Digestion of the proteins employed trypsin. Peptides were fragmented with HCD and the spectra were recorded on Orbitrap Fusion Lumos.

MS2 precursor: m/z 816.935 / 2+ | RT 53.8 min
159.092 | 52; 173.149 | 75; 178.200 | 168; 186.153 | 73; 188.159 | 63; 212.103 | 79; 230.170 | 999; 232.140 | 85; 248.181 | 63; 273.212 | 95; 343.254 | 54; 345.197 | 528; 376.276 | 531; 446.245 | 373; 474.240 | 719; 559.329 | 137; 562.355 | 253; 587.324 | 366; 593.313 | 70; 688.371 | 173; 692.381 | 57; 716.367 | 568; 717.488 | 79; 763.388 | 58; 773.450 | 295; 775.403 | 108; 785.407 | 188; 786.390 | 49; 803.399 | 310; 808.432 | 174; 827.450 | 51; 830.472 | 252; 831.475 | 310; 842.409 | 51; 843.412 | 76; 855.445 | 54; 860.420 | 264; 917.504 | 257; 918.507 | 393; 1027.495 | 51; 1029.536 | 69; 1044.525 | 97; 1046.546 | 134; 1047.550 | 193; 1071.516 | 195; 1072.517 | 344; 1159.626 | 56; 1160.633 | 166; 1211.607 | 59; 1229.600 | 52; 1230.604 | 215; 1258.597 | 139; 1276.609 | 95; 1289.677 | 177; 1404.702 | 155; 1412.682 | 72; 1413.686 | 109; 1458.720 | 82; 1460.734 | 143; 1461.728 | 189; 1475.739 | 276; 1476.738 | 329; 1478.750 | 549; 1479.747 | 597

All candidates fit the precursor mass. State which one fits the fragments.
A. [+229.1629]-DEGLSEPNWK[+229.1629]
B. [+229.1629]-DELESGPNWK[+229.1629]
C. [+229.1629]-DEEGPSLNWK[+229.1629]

Choose B, [+229.1629]-DELESGPNWK[+229.1629].

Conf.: confident
Identified fragments:
ion	m/z
intact tag	230.170
b(2)	474.240
b(4)	716.367
y(1)	376.276
b(1)	345.197
a(2)	446.245
b(3)	587.324
b(5)	803.399
y(4)	773.450
b(6)	860.420
y(6)	917.504
y(2)	562.355
y(5)	830.472
b(8)	1071.516
a(4)	688.371
a(3)	559.329
y(7)	1046.546
a(5)	775.403
int(PN)	212.103
y(8)	1159.626
imm W	159.092
b(6)-H2O	842.409